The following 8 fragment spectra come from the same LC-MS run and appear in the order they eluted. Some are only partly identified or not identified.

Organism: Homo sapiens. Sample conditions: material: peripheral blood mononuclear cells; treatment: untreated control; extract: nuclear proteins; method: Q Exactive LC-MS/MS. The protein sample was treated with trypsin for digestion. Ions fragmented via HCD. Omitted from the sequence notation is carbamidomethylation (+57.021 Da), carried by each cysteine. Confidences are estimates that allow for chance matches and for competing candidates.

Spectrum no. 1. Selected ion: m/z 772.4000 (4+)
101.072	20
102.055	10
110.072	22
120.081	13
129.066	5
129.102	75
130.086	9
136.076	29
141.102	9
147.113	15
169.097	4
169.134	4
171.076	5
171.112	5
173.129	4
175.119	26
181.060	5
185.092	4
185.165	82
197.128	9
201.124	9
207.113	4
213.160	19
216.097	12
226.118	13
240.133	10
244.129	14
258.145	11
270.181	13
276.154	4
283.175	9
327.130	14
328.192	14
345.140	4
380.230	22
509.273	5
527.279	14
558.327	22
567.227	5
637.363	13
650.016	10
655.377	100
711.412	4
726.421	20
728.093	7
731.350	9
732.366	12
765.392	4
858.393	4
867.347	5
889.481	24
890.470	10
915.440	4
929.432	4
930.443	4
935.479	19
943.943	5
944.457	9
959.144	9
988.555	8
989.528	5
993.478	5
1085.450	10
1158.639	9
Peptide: VIGANKN[+0.9840]QEEEKSGKWEGLVYAPPGKEK, 0.35; or VIGAN[+0.9840]KNQEEEKSGKWEGLVYAPPGKEK, 0.30; or VIGANKNQ[+0.9840]EEEKSGKWEGLVYAPPGKEK, 0.20
The peaks do not settle the modification site.
Protein match: Thyroid hormone receptor-associated protein 3 (THRAP3, Q9Y2W1); Location: 456-483
What each peak is, taking the likeliest candidate:
immonium Q	101.072
immonium E	102.055
int(GA)	129.066
y1-H2O	129.102
y1-NH3	130.086
immonium Y	136.076
int(AP-CO)	141.102
y1	147.113
int(AP)	169.097
int(IG)	171.112
a2	185.165
b2	213.160
int(KN[+0.9840])	244.129
y2-H2O	258.145
b3	270.181
y2	276.154
b6-H2O 2+	283.175
y6 2+	328.192
int(PPGK)	380.230
int(PPGKE)	509.273
y5	558.327
y6-H2O	637.363
y6	655.377
y7	726.421
y8	889.481
y9	988.555
b18 2+	993.478
y11	1158.639

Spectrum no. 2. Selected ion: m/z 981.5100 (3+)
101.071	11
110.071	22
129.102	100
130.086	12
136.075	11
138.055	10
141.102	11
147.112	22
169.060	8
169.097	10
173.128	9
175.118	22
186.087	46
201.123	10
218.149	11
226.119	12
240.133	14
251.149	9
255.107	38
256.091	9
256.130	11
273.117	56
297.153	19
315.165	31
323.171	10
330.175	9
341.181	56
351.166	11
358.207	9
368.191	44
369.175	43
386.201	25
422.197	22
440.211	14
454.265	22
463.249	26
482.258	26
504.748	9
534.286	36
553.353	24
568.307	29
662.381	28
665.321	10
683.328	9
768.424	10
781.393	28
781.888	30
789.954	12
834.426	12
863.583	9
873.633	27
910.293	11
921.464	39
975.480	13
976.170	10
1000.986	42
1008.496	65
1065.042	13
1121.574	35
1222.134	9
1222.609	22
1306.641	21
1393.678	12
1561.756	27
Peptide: QGSLIN[+0.9840]SLKPSGPTPASGQLSSGDKASGTAK, 0.90; or QGSLINSLKPSGPTPASGQLSSGDKASGTAK as its M+1 isotope, 0.05
The 1 Da shift has two readings: isotope or deamidation.
Mods: deamidation on N6; Cleavages seen: 18 of 30; Protein match: Nuclear pore complex protein Nup214 (NUP214, P35658); Location: 1165-1195
What each peak is, taking the likeliest candidate:
a1	101.071
y1-H2O	129.102
y1-NH3	130.086
int(PA-CO)	141.102
y1	147.112
b2-NH3	169.060
int(PA)	169.097
b2	186.087
y2-NH3	201.123
y2	218.149
b3-H2O	255.107
b3-NH3	256.091
int(GPT)	256.130
b3	273.117
int(DKA)	315.165
y4-H2O	358.207
b4-H2O	368.191
b4-NH3	369.175
b4	386.201
int(PSGPT)	440.211
y5	463.249
b5-NH3	482.258
y11 2+	504.748
y6	534.286
y7	662.381
b7-H2O	683.328
y17 2+	781.393
y17 2+ iso1	781.888
y9	834.426
y10	921.464
y22 2+	1000.986
y11	1008.496
y23 2+	1065.042
y12	1121.574
y26 2+	1222.609
y14	1306.641
y15	1393.678
y17	1561.756

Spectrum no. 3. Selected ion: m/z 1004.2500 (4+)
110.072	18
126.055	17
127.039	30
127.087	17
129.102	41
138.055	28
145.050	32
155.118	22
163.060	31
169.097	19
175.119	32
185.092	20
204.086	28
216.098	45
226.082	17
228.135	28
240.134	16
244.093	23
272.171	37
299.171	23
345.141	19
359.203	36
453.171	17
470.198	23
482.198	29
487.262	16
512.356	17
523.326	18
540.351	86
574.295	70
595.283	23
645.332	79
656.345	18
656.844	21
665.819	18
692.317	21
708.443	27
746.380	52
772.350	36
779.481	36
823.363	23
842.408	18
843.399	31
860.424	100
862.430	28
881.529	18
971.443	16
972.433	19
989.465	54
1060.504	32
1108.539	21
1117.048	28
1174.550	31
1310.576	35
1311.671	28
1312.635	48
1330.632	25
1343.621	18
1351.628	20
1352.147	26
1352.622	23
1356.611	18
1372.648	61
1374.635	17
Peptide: KLNLAPAATTSNEPSGNNPPTHLSLDPTNAENTASQSPR as its M+1 isotope, 0.85; or none of these, 0.15
Mods: none; Cleavages seen: 17 of 38; Protein match: Death domain-associated protein 6 (DAXX, Q9UER7); Location: 142-180
What each peak is:
immonium H	110.072
int(AP)	169.097
y1	175.119
int(PS)	185.092
int(TN)	216.098
int(NE-H2O)	226.082
int(LN)	228.135
int(APA)	240.134
int(NE)	244.093
y2	272.171
int(NLA)	299.171
int(ENT)	345.141
y3	359.203
int(PSGNN)	470.198
y4	487.262
a5	512.356
b5-NH3	523.326
b5	540.351
y5	574.295
y6	645.332
b13 2+	656.345
b13 2+ iso1	656.844
b7	708.443
y7	746.380
b8	779.481
y8-H2O	842.408
y8-NH3	843.399
y8	860.424
y9-NH3	972.433
y9	989.465
y10	1060.504
y21-NH3 2+	1108.539
y21 2+	1117.048
y11	1174.550
y26 2+	1351.628
y13	1372.648

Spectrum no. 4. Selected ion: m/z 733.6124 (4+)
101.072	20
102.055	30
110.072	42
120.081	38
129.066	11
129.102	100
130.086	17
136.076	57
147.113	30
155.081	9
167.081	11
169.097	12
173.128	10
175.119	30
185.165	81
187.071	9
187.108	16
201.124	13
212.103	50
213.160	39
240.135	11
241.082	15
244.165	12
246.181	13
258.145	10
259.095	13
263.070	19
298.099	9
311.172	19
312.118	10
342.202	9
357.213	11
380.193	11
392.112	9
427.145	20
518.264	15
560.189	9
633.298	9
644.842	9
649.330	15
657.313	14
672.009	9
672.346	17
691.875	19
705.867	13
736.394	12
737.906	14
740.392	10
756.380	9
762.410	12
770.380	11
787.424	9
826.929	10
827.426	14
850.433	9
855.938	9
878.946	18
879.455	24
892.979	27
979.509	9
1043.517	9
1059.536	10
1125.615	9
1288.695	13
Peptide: IVEEADVDM[+15.9949]EPNVSVYSGLKEEHVVK, 0.99
Mods: oxidation on M9; Cleavages seen: 13 of 25; Protein match: Integrator complex subunit 2 (INTS2, Q9H0H0); Location: 359-384
What each peak is:
immonium E	102.055
immonium H	110.072
y1-H2O	129.102
y1-NH3	130.086
immonium Y	136.076
y1	147.113
y3 2+	173.128
a2	185.165
b2	213.160
int(SGL-H2O)	240.135
y2	246.181
int(SGL)	258.145
int(PNV)	311.172
b3	342.202
int(DM[+15.9949]E)	392.112
y11 2+	644.842
b6	657.313
y13 2+	737.906
y6	740.392
b7	756.380
y14 2+	787.424
y16 2+	892.979
y10	1125.615
y11	1288.695

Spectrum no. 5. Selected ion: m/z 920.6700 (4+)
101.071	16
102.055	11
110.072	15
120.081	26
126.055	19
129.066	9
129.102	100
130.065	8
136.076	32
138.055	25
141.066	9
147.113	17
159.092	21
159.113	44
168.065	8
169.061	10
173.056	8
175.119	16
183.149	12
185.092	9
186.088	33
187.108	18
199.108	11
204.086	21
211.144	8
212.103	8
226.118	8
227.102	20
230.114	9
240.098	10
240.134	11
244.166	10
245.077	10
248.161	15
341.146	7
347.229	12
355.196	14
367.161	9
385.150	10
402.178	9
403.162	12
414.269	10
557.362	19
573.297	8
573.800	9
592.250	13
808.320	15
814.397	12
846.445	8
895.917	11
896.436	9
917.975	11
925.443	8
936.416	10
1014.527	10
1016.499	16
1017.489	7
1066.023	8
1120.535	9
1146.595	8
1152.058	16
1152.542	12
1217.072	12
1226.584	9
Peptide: SVGDESWEQTQEGDVGALYHEQLALKTDCQER as its M+1 isotope, 0.80; or SVGDESWEQ[+0.9840]TQEGDVGALYHEQLALKTDCQER, 0.05; or none of these, 0.15
The 1 Da shift has two readings: isotope or deamidation.
Protein match: Small subunit processome component 20 homolog (UTP20, O75691); Location: 783-814
What each peak is, taking the likeliest candidate:
immonium Q	101.071
immonium E	102.055
immonium H	110.072
immonium Y	136.076
immonium W	159.092
a2	159.113
y1	175.119
b2	187.108
b3-H2O	226.118
b4-H2O	341.146
int(ESW-H2O)	385.150
int(ESW)	403.162
int(ALKT)	414.269
y4	592.250
y6	808.320
y13 2+	814.397
y7	936.416
y17 2+	1016.499
y18 2+	1066.023
y9	1120.535
y20 2+	1152.058

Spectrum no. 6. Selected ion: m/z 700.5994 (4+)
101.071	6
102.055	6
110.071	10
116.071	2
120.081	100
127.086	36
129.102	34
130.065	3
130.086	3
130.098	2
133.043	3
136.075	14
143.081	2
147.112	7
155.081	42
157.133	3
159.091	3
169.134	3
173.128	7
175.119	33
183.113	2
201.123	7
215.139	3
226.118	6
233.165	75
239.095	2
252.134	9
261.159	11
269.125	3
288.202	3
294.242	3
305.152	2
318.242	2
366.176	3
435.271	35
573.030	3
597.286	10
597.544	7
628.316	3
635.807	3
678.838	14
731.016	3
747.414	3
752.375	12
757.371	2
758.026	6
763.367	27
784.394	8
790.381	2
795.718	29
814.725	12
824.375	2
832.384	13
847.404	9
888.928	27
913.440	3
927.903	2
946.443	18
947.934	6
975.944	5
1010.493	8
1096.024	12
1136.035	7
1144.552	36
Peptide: FIPGPPGNKDLCFTWREFSDFIR, 0.99
Mods: only the fixed ones; Cleavages seen: 17 of 22; Protein match: Structural maintenance of chromosomes flexible hinge domain-containing protein 1 (SMCHD1, A6NHR9); Location: 1224-1246
What each peak is:
immonium E	102.055
immonium F	120.081
int(PG-CO)	127.086
immonium C(cam)	133.043
int(PG)	155.081
immonium W	159.091
y1	175.119
a2	233.165
int(PGP)	252.134
b2	261.159
int(PGN)	269.125
y2	288.202
int(PPGN)	366.176
y3	435.271
y9 2+	628.316
y10 2+	678.838
y17 3+	731.016
y11 2+	752.375
y18 3+	763.367
y6	784.394
y19 3+	795.718
y20 3+	814.725
y12 2+	832.384
y13 2+	888.928
y7	913.440
y14 2+	946.443
y15 2+	1010.493
y17 2+	1096.024
y18-NH3 2+	1136.035
y18 2+	1144.552

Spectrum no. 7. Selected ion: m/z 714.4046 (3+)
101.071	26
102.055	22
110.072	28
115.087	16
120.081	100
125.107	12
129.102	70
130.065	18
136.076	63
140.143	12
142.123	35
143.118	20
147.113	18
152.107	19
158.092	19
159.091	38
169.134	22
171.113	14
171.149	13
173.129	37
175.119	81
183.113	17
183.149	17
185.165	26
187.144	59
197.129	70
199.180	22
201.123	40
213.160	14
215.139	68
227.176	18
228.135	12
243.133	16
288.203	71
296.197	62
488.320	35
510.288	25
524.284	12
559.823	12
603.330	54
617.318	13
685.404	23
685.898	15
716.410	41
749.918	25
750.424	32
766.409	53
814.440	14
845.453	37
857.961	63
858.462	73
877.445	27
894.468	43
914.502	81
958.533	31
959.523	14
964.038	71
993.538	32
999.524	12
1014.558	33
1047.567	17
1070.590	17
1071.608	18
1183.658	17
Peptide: LTVLSEERAALLELWELR, 0.99
Mods: none; Cleavages seen: 14 of 17; Protein match: Spectrin alpha chain, non-erythrocytic 1 (SPTAN1, Q13813); Location: 442-459
What each peak is:
immonium E	102.055
y1-NH3	158.092
immonium W	159.091
int(TV-CO)	173.129
y1	175.119
int(TV-H2O)	183.113
int(VL-CO)	185.165
a2	187.144
b2-H2O	197.129
int(LL-CO)	199.180
int(TV)	201.123
int(VL)	213.160
b2	215.139
int(LL)	227.176
int(LE)	243.133
y2	288.203
b3-H2O	296.197
y4	603.330
y11 2+	685.404
y5	716.410
y12 2+	749.918
y12 2+ iso1	750.424
y13 2+	814.440
y6	845.453
y14 2+	857.961
y14 2+ iso1	858.462
y15 2+	914.502
y7	958.533
y16 2+	964.038
y17 2+	1014.558
b10	1070.590
y8	1071.608
b11	1183.658

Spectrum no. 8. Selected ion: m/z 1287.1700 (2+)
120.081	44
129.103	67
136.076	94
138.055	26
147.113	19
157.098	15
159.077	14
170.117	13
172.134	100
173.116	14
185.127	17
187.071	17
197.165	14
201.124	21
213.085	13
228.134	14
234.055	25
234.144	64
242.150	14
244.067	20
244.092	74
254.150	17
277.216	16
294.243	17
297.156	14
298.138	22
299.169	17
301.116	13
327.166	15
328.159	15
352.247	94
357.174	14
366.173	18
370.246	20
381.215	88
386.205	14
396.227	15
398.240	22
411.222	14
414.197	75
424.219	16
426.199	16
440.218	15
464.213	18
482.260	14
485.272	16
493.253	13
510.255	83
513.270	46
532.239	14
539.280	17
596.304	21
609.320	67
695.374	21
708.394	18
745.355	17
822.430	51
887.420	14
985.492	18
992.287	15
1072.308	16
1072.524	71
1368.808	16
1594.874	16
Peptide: DAGLGVYSLALLNNVSYNVVEFSK as its M+1 isotope, 0.90
Mods: none; Cleavages seen: 14 of 23; Protein match: Cleavage and polyadenylation specificity factor subunit 2 (CPSF2, Q9P2I0); Location: 258-281
What each peak is:
immonium F	120.081
y1-H2O	129.103
immonium Y	136.076
y1	147.113
int(GV)	157.098
a2	159.077
int(LA)	185.127
b2	187.071
int(SL)	201.124
int(LN)	228.134
y2	234.144
int(AGL)	242.150
b3	244.092
int(AGLG)	299.169
int(NNV)	328.159
b4	357.174
y3	381.215
a5	386.205
b5	414.197
int(NVSY)	464.213
a6	485.272
y4	510.255
b6	513.270
y5	609.320
y6	708.394
b8-H2O	745.355
y7	822.430
y8	985.492
y9	1072.524